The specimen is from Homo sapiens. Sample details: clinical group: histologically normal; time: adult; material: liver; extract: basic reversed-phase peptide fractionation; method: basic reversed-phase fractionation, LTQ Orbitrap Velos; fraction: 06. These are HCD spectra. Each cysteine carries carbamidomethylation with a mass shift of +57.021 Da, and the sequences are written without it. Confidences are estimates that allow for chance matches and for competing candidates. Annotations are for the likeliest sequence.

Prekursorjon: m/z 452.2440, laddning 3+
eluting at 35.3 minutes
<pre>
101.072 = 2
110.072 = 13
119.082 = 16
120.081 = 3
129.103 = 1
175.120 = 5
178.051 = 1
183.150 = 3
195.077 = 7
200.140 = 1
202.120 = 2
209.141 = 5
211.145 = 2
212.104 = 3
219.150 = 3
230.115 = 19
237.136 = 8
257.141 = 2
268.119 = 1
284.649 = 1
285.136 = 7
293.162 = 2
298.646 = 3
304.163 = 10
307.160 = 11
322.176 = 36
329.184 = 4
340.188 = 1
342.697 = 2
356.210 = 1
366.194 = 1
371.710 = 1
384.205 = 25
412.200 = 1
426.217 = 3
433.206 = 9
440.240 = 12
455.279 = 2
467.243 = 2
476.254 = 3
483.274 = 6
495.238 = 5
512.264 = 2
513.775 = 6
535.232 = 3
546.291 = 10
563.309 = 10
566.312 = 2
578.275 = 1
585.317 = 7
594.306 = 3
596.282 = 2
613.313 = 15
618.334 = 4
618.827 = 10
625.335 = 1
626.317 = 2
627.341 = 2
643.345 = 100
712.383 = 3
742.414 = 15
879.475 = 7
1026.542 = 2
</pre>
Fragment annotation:
  175.120 y1 +R
  304.163 y2 +E
  433.206 y3 +E
  546.291 y4 +L
  643.345 y5 +P
  322.176 y5++
  742.414 y6 +V
  371.710 y6++
  879.475 y7 +H
  440.240 y7++
  1026.542 y8 +F
  513.775 y8++
  563.309 y9++ +V
  627.341 y10++ +Q
  230.115 b2 +TQ
  329.184 b3 +V
  476.254 b4 +F
  613.313 b5 +H
  307.160 b5++
  712.383 b6 +V
  625.335 y5-H2O
  626.317 y5-NH3
  618.334 y10-H2O++
  618.827 y10-NH3++
  212.104 b2-H2O
  596.282 b5-NH3
  298.646 b5-NH3++
  202.120 a2
  585.317 a5
  183.150 internal-PL-CO
  209.141 internal-HV-CO
  211.145 internal-PL
  237.136 internal-HV
  257.141 internal-FH-CO
  285.136 internal-FH
  340.188 internal-PLE
  384.205 internal-VFH
  483.274 internal-VFHV
  512.264 internal-QVFH
  101.072 imm. Q
  110.072 imm. H
  120.081 imm. F
Ranked matches:
1. TQVFHVPLEER (confident, 99%)
Elemental formula: C61H95N17O18 | Intensity explained: 87% | Bonds covered: 10 of 10 | Protein's organism: Homo sapiens